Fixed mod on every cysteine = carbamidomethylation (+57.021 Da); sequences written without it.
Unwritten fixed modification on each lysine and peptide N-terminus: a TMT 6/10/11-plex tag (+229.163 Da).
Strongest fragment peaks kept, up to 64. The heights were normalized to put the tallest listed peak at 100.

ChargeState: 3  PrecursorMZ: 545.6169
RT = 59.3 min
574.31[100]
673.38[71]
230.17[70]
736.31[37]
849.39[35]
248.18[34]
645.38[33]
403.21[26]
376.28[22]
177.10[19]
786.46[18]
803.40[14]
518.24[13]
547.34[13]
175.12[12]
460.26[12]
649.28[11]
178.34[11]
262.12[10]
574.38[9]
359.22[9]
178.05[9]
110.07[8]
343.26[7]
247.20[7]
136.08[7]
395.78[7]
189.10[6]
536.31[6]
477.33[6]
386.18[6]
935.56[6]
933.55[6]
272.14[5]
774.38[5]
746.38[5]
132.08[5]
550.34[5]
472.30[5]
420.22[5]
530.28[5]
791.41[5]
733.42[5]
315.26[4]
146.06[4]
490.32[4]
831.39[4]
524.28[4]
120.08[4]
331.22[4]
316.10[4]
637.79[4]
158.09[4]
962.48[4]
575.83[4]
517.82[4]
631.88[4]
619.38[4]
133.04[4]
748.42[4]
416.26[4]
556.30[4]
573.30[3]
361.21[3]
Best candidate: ETNVILSMDNNR - 99%
Modified residues: only the fixed ones | Molecular formula: C64[13C]4H116N19[15N]O24S | Monoisotopic mass: 1633.8297 Da | Matched intensity: 61% | Cleavages seen: 10 of 11 | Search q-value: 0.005 | Protein match: Keratin, type II cytoskeletal 1 (KRT1, P04264) | Species: Homo sapiens | Neutral mass: 1633.829 Da
Peak assignments:
ion	m/z
y1-NH3	158.09
y1	175.12
whole tag	230.17
y2-NH3	272.14
a1	331.22
b1	359.22
y3-NH3	386.18
y3	403.21
b2	460.26
y4	518.24
b3-H2O	556.30
b3	574.31
a4	645.38
y5	649.28
b4	673.38
y6	736.31
b5	786.46
y7-H2O	831.39
y7	849.39
y8	962.48

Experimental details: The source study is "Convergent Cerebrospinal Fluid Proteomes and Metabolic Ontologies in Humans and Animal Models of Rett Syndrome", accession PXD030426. The study covers Homo sapiens and Rattus norvegicus. The study compares proteomes of wild type and Mecp2 knockout rat cortex, hippocampus and cerebrospinal fluid at postnatal day 25, cerebrospinal fluid of Rett syndrome patients before and after recombinant IGF-1 treatment, and LUHMES neurons carrying Mecp2 knockout or disease-associated point mutations. Tissue and cell samples were TMT-labelled; cerebrospinal fluid was measured label-free. Only two TMT pooled runs are deposited here. Tissue lysed in 8 M urea Tris buffer with protease and phosphatase inhibitors, trypsin digested overnight, TMT labelled and pooled; analysed on Orbitrap Fusion Lumos. Cleavage enzyme: trypsin. Setup: Orbitrap Fusion Lumos, HCD.